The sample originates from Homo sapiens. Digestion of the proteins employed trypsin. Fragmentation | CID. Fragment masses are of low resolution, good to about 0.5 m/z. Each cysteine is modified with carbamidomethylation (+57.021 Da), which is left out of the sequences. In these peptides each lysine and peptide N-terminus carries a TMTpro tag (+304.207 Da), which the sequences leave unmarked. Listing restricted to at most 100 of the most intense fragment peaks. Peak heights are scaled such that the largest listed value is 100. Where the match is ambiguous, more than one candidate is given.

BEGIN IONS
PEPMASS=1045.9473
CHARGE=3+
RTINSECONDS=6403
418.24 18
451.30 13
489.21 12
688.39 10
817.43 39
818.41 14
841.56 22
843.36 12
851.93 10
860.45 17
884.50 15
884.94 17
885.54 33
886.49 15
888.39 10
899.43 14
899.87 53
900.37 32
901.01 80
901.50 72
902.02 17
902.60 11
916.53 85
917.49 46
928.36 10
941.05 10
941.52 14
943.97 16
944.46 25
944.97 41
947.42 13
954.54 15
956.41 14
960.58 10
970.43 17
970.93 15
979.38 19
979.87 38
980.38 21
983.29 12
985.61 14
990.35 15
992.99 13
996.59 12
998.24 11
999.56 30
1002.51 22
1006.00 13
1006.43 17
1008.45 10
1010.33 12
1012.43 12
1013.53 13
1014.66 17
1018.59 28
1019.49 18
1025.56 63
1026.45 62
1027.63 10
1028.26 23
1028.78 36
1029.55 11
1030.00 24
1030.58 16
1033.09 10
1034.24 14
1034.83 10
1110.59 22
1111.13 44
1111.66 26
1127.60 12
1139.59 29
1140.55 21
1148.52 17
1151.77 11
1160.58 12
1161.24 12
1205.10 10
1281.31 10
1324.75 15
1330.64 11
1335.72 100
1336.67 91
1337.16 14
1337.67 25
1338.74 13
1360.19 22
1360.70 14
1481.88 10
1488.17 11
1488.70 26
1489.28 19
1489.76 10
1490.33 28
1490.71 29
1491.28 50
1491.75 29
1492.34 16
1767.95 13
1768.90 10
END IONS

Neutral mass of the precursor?
3134.820 Da, from (m/z − 1.00728) × 3.

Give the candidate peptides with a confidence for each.
IAAQEVPIEIKPVNPSPLSQLQR [99%]

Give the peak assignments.
1335.72 is y12, 1336.67 is y12 isotope, 916.53 is b6, 901.01 is b11++, 1025.56 is y9, 917.49 is b6 isotope, 1111.13 is y17++, 817.43 is b5, 999.56 is b13++, 1139.59 is y10, 841.56 is y7, 1140.55 is y10 isotope, 418.24 is b1, 884.50 is y13++, 1324.75 is y21++, 818.41 is b5 isotope, 1360.70 is b20++, 985.61 is a7, 1767.95 is y13, 1013.53 is b7, 996.59 is b7-NH3 or y15-H2O++, 688.39 is b4, 928.36 is y8, 1768.90 is y13 isotope

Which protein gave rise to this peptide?
Acyl-coenzyme A thioesterase 8 (ACOT8, O14734), residues 178 to 200.

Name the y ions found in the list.
y7, y8, y9, y10, y12, y13, y17 and y21.

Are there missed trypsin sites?
No missed sites.